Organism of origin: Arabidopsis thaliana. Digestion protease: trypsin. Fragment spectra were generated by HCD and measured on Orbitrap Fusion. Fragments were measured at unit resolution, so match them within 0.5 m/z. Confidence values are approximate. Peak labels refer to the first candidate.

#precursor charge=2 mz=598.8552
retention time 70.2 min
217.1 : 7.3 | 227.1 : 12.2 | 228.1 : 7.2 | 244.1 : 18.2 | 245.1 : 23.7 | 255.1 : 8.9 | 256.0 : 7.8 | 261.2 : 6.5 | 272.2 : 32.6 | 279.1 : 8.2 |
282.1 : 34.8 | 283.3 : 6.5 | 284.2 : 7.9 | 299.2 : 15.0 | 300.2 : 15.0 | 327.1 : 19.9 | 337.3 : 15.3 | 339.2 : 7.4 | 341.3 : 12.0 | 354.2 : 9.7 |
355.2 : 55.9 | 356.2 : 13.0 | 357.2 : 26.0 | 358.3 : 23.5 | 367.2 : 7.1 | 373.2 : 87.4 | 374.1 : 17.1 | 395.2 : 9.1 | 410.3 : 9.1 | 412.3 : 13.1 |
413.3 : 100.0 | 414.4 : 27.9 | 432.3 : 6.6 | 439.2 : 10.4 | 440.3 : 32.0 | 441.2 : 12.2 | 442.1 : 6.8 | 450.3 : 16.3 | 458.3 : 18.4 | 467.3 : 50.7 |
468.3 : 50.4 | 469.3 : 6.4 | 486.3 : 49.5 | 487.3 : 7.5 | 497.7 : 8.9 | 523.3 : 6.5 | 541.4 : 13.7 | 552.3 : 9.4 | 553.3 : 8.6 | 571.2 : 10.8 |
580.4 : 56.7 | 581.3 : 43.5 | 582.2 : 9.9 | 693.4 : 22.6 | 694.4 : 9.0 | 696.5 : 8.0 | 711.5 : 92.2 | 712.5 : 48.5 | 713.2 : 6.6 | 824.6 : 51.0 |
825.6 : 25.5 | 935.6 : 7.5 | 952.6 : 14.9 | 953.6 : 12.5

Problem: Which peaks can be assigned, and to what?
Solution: {"y2 +IL": 245.1, "y4 +PA": 413.3, "y5 +K": 541.4, "y7 +IG": 711.5, "y8 +I": 824.6, "b3 +EGW": 373.2, "b4 +I": 486.3, "b9": 952.6, "b3-H2O": 355.2, "b9-NH3": 935.6, "a4": 458.3, "b3-H2O iso1": 356.2, "b3 iso1": 374.1, "y4 iso1": 414.4, "b4 iso1": 487.3, "y7 iso1": 712.5, "y8 iso1": 825.6}

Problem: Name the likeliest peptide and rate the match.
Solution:
1. EGWIIGKPAIL, 99%

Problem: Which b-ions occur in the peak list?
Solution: b3, b4 and b9.

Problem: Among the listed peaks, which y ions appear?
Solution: y2, y4, y5, y7 and y8.